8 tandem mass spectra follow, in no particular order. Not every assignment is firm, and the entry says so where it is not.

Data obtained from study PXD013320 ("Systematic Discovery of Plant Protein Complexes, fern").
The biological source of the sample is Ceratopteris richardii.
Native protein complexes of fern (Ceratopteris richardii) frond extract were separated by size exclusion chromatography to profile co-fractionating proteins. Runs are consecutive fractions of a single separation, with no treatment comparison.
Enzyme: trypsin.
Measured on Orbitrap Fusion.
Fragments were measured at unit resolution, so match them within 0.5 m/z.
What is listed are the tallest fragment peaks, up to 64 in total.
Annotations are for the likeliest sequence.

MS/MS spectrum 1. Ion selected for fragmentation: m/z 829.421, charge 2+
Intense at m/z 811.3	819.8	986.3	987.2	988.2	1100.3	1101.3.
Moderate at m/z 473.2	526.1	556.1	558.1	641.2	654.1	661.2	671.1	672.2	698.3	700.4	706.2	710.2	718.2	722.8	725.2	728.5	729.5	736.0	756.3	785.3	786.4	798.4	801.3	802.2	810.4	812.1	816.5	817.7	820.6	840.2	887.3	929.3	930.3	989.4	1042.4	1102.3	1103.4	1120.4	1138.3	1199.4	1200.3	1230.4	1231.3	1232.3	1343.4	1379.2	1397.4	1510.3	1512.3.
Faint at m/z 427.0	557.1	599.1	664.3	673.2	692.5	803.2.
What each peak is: y9 (929.3), y10 (986.3), y11 (1101.3), y12 (1230.4), y13 (1343.4), b4 (427.0), b5 (556.1), b6 (671.1), b14 (1397.4), b7-18 (710.2), prec-18(2+) (819.8), b5+i (557.1), y9+i (930.3), y11+i (1102.3), y12+i (1231.3)
Peptide candidates:
1. AELLEDGPDGADTILK at M+1, very likely

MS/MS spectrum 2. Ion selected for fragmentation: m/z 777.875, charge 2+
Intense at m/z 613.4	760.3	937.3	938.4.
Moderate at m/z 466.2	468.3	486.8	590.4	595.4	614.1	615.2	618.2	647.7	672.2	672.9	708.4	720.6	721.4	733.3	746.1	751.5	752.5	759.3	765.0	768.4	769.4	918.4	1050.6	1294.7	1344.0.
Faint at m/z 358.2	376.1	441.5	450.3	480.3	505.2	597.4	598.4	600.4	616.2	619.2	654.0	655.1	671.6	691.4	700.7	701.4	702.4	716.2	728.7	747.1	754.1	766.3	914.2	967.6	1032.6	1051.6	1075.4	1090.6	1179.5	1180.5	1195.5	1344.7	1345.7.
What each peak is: y4 (480.3), y5 (595.4), y6 (708.4), y8 (937.3), y9 (1050.6), y10 (1179.5), y11 (1294.7), y11(2+) (647.7), b3 (376.1), b4 (505.2), b5 (618.2), b6 (733.3), b9 (1075.4), y6-17 (691.4), y9-18 (1032.6), b3-18 (358.2), b5-18 (600.4), b6-17 (716.2), y10(2+) or a5 (590.4), prec-18(2+) (768.4), b5+i (619.2), y8+i (938.4), y9+i (1051.6)
Peptide candidates:
1. LFDEIN(deam)NLDYAAR, very likely
2. LFDEINN(deam)LDYAAR, long shot

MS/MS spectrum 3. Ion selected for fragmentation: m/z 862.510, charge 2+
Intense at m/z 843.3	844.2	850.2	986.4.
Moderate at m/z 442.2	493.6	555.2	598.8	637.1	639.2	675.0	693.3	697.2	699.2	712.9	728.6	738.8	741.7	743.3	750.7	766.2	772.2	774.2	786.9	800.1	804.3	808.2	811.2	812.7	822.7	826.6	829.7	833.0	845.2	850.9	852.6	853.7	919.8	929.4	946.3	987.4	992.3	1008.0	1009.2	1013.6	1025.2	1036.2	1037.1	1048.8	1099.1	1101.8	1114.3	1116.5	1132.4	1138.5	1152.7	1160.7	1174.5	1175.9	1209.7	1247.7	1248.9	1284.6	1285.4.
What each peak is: y9 (929.4), y10 (986.4), y13 (1284.6), b13 (1247.7), y7-18 (743.3), y10+i (987.4), y13+i (1285.4)
Peptide candidates:
1. VLLIGLQGPASVVSVDR at M+1, toss-up

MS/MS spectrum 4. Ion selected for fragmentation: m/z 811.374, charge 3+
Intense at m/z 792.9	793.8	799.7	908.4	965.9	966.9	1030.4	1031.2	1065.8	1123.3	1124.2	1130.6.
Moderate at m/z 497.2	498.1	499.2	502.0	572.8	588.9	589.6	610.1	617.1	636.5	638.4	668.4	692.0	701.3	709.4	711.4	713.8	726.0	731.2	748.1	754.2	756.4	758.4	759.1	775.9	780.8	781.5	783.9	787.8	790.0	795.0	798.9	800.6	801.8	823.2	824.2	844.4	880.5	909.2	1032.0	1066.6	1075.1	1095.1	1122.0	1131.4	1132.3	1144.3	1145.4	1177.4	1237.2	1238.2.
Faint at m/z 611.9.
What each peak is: y12(2+) (701.3), y13(2+) (758.4), y15(2+) (844.4), y17(2+) (908.4), y18(2+) (965.9), y19(2+) (1030.4), y20(2+) (1065.8), y21(2+) (1130.6), b6 (617.1), b21(2+) (1095.1), y6-18 (668.4)
Peptide candidates:
1. ATEAEN(deam)GATADQKPTEMDVDLPK, near certain

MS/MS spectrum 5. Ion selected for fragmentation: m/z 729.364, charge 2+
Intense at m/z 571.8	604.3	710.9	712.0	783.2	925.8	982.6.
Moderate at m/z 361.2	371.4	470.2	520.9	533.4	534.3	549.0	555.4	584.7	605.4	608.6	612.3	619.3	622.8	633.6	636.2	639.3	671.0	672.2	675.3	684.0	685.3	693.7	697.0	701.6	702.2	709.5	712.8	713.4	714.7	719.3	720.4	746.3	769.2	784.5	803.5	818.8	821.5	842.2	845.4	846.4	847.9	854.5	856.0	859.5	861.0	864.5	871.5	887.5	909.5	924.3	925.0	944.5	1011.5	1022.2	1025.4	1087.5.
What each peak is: y3 (361.2), y5 (533.4), y6 (604.3), y7 (675.3), y8 (746.3), y9 (859.5), y11 (1087.5), b3 (371.4), b4 (470.2), b7 (783.2), b8 (854.5), b9 (925.8), b10 (982.6), prec-18(2+) (720.4), y6+i (605.4)
Peptide candidates:
1. IEQVELAAAGN(deam)GER, very likely

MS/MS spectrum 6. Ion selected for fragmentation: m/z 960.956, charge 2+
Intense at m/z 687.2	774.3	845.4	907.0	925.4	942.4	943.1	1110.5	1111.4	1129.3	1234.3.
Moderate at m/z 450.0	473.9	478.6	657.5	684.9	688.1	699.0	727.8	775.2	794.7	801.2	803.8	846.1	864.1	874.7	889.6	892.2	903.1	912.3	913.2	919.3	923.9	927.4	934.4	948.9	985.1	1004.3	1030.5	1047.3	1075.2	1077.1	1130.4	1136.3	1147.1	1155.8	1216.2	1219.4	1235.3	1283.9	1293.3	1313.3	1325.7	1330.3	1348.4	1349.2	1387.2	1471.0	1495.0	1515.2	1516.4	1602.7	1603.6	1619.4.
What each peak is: y7 (687.2), y8 (774.3), y9 (845.4), y13 (1219.4), y14 (1348.4), y18(2+) (874.7), y19(2+) (925.4), b13 (1234.3), b17 (1602.7), b12-18 (1129.3), y7+i (688.1), y8+i (775.2), b12-18+i (1130.4), b13+i (1235.3)
Peptide candidates:
1. ATETAVEDTTGASPLASN(deam)GK, likely

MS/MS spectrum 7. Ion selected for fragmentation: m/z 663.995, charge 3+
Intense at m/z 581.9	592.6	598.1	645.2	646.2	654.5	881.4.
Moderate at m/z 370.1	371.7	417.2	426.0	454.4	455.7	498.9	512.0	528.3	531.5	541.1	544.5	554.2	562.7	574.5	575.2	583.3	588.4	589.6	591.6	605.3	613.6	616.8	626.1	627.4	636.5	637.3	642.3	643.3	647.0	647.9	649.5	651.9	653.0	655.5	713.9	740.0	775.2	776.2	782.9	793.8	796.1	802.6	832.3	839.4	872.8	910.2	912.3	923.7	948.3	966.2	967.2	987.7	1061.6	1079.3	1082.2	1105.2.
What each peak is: y4 (426.0), y6 (642.3), y8 (796.1), y10 (910.2), y10(2+) (455.7), y11(2+) (512.0), y12(2+) (562.7), y13(2+) (598.1), y17(2+) (832.3), y18(2+) (881.4), b9 (966.2), b10 (1079.3), b7-18 (776.2), b9-18 (948.3)
Peptide candidates:
1. LDPSSFFATIGGGPESPGPR at M+1, near certain

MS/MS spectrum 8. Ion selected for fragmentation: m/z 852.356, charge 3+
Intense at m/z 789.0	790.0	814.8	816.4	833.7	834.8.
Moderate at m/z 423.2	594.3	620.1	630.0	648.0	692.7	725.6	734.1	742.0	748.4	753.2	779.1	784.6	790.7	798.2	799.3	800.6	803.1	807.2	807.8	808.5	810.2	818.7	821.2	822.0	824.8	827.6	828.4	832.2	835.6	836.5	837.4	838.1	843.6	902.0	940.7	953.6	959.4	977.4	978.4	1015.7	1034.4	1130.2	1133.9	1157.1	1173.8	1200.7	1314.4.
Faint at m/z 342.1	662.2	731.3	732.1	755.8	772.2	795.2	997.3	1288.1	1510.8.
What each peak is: y5 (620.1), y6 (748.4), y7(2+) (423.2), y13(2+) (789.0), y16(2+) (953.6), y17(2+) (997.3), y20(2+) (1133.9), b10 (977.4), b15(2+) (790.7), y7-17 (828.4), y12-17(2+) (732.1), b10-18 (959.4)
Peptide candidates:
1. GTESDASSELPTEM(ox)QEPQEDSNR at M+2, likely
2. GTESDASSELPTEM(ox)Q(deam)EPQEDSNR at M+1, long shot